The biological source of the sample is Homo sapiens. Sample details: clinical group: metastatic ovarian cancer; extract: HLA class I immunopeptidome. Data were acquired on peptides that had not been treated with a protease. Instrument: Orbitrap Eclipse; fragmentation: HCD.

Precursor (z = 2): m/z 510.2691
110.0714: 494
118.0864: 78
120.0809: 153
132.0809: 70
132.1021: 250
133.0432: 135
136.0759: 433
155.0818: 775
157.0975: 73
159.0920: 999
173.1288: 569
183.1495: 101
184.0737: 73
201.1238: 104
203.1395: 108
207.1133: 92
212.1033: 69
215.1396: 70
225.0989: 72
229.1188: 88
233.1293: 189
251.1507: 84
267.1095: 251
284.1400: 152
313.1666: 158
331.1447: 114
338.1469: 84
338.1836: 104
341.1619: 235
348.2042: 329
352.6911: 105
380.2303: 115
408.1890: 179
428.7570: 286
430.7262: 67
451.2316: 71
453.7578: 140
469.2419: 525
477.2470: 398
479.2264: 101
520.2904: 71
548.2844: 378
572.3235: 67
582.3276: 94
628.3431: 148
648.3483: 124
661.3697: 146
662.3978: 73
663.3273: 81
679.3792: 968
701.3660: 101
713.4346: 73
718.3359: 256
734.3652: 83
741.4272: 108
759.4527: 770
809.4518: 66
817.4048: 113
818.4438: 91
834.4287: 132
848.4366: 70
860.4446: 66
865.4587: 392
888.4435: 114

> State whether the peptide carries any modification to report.
None.

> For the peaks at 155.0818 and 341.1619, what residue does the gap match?
The distance between the peaks is 186.0801, which fits the residue mass of tryptophan (W), 186.0793.

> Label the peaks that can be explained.
132.1021 y1
203.1395 y2
469.2419 y4
582.3276 y5
679.3792 y6
865.4587 y7
155.0818 b2
341.1619 b3
817.4048 b7
888.4435 b8
451.2316 y4-H2O
661.3697 y6-H2O
313.1666 a3
860.4446 a8
251.1507 int LH
267.1095 int HE
284.1400 int PW
338.1469 int HEA
348.2042 int PLH
477.2470 int PLHE
548.2844 int PLHEA
110.0714 immonium H
159.0920 immonium W

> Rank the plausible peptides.
GPWPLHEAL
Match probability: 0.99

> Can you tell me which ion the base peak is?
Peak at m/z 159.0920, assigned immonium W: the immonium ion of tryptophan.